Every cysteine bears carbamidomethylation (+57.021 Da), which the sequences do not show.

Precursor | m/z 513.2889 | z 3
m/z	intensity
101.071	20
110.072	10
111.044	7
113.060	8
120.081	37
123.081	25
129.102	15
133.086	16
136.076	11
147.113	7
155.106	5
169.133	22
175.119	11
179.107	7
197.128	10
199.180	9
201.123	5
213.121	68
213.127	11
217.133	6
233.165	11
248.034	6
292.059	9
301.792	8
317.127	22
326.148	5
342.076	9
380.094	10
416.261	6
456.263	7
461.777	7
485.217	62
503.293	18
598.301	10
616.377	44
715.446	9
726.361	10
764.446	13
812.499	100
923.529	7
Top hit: CGVPAIQPVLSGLAR - 0.99
Elemental formula: C67H116N20O19S
Error: +0.2 ppm
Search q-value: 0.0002
Measured neutral mass: 1536.845 Da
Order not fixed by the main ion series: C1-V3, P4-A5, G12-A14
Assigned peaks:
- y1, 175.12
- y4, 416.26
- y5, 503.29
- y6, 616.38
- y7, 715.45
- y8, 812.50
- b3, 317.13
- b5, 485.22
- b6, 598.30
- b7, 726.36
- y9-NH3, 923.53
- y9-H2O++, 461.78
- int(VP-CO), 169.13
- int(VP), 197.13
- int(LS), 201.12
- imm(Q), 101.07

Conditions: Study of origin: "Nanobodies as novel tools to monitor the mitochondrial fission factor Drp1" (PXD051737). Organism: Homo sapiens. Sample details: strain: HEK293; material: cell lysate pull-down (bound fraction); extract: nanotrap immunoprecipitation. enzyme=trypsin. Mass spectrometer: Q Exactive HF. These are deconvoluted peaks, so an ion of higher charge, the precursor included, can appear at its 1+ m/z.